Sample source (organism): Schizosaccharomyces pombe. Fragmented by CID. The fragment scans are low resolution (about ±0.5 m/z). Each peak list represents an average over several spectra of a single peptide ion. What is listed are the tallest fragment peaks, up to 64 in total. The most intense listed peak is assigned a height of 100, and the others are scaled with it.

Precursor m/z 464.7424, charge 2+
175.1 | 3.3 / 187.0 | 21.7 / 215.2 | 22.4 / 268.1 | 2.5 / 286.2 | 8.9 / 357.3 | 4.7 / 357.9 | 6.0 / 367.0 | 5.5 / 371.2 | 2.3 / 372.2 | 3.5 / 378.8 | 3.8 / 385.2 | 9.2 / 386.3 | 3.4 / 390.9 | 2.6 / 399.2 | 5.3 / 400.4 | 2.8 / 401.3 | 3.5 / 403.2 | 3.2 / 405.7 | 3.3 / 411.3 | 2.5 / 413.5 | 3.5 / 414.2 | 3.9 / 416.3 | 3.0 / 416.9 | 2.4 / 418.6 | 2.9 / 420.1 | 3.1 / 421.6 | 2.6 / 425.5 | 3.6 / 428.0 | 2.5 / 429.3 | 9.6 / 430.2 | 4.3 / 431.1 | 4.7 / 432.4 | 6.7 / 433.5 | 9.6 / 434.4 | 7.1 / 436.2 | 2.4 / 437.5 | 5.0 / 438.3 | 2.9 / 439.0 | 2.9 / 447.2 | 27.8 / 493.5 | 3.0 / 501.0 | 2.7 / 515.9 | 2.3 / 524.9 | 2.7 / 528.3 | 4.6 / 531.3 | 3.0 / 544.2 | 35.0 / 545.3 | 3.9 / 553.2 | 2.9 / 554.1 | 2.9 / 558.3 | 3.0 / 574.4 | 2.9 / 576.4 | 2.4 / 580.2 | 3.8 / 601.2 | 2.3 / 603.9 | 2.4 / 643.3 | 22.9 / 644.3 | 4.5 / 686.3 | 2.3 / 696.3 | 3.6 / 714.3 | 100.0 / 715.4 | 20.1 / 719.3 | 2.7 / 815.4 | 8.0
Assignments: 643.3 = y5; 714.3 = y6; 815.4 = y7; 215.2 = b2; 286.2 = b3; 696.3 = y6-H2O; 268.1 = b3-H2O; 644.3 = y5 M+1; 715.4 = y6 M+1
Possible identities:
#1 ITAFFSDK (0.98)
Modified residues: none; Chemical formula: C44H65N9O13; Monoisotopic mass: 927.4702 Da; Backbone bonds with an ion: 3 of 7; Order taken from the database: F4-K8